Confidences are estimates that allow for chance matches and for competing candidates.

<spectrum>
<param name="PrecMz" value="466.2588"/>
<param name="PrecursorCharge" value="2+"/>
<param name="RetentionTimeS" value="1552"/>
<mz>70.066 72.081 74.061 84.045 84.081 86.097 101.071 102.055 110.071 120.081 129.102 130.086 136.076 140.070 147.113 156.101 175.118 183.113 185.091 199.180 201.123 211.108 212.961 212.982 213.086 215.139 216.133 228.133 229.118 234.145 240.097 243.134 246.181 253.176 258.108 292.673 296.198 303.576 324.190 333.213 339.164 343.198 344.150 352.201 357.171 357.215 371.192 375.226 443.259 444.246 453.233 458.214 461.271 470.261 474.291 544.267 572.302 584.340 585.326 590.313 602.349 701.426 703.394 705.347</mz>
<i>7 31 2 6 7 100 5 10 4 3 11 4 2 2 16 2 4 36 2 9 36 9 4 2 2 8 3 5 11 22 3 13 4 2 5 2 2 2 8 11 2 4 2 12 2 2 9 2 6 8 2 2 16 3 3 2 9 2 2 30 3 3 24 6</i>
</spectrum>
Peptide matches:
#1 EVLEQVSK | high
Theoretical neutral mass: 930.5022 Da
Precursor mass error: +0.9 ppm
Intensity explained: 78%
From protein: Acyl-CoA synthetase short-chain family member 3, mitochondrial (ACSS3, A7MB45)
Precursor neutral mass: 930.503 Da
Peak assignments: 147.113 y1, 234.145 y2, 333.213 y3, 461.271 y4, 590.313 y5, 703.394 y6, 352.201 y6²⁺, 229.118 b2, 129.102 y1-H2O, 130.086 y1-NH3, 216.133 y2-H2O, 443.259 y4-H2O, 444.246 y4-NH3, 572.302 y5-H2O, 343.198 y6-H2O²⁺, 211.108 b2-H2O, 324.190 b3-H2O, 453.233 b4-H2O, 102.055 a1, 201.123 a2, 215.139 internal LE-CO, 228.133 internal QV, 240.097 internal EQ-H2O, 243.134 internal LE, 258.108 internal EQ, 371.192 internal LEQ, 470.261 internal VLEQ, 72.081 immonium V, 84.045 immonium E-H2O, 84.081 immonium K-NH3, 86.097 immonium L/I, 101.071 immonium Q

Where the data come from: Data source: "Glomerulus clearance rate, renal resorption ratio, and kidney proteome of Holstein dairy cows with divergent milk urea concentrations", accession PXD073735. The biological material was derived from Bos taurus. The sample: strain: German Holstein; material: kidney cortex and medulla; medium: total mixed ration, 15% crude protein. Proteins were subjected to digestion with trypsin. Note that the instrument was Q Exactive HF.